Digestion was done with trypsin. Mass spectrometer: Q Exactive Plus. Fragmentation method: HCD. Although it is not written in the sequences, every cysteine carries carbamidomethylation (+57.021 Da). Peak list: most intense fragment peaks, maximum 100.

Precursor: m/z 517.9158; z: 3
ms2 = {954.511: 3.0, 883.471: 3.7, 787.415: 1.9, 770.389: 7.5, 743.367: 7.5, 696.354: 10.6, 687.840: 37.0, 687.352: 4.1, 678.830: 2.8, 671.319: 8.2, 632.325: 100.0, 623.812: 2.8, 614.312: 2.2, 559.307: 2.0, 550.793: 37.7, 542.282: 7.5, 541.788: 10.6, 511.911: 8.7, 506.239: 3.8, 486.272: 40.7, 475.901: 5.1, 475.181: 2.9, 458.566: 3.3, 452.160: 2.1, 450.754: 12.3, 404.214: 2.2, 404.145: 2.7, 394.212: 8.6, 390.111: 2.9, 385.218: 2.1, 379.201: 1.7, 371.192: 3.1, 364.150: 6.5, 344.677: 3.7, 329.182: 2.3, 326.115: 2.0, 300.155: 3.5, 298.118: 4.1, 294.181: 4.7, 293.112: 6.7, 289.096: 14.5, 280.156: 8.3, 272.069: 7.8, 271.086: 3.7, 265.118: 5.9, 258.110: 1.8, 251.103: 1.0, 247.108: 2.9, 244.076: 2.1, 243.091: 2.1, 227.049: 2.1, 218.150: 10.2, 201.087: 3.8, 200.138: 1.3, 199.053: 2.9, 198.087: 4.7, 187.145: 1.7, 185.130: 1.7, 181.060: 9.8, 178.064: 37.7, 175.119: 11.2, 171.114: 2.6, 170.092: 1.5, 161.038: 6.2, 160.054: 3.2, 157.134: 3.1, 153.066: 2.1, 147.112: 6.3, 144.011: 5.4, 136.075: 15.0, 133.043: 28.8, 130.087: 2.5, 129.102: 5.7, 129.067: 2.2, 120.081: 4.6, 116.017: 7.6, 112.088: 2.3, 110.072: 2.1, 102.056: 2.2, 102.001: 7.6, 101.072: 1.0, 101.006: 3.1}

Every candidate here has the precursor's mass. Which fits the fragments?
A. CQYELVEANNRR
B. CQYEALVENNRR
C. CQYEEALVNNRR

CQYEALVENNRR, choice B. Count of matched b and y ions: 9 for A, 13 for B and 9 for C.

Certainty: 99%
Peaks accounted for: 175.12 y1+, 559.31 y4+, 280.16 y4++, 344.68 y5++, 787.42 y6+, 394.21 y6++, 450.75 y7++, 486.27 y8++, 550.79 y9++, 632.33 y10++, 696.35 y11++, 289.10 b2+, 452.16 b3+, 542.28 y4-NH3+, 671.32 y5-NH3+, 770.39 y6-NH3+, 883.47 y7-NH3+, 954.51 y8-NH3+, 541.79 y9-H2O++, 623.81 y10-NH3++, 687.35 y11-H2O++, 687.84 y11-NH3++, 271.09 b2-H2O+, 272.07 b2-NH3+, 133.04 a1+, 511.91 prec-H2O+++, 157.13 internal AL-CO, 185.13 internal AL, 201.09 internal EA, 265.12 internal YE-CO, 293.11 internal YE, 364.15 internal YEA, 101.07 Imm-Q, 102.06 Imm-E, 112.09 Imm-R-NH3, 136.08 Imm-Y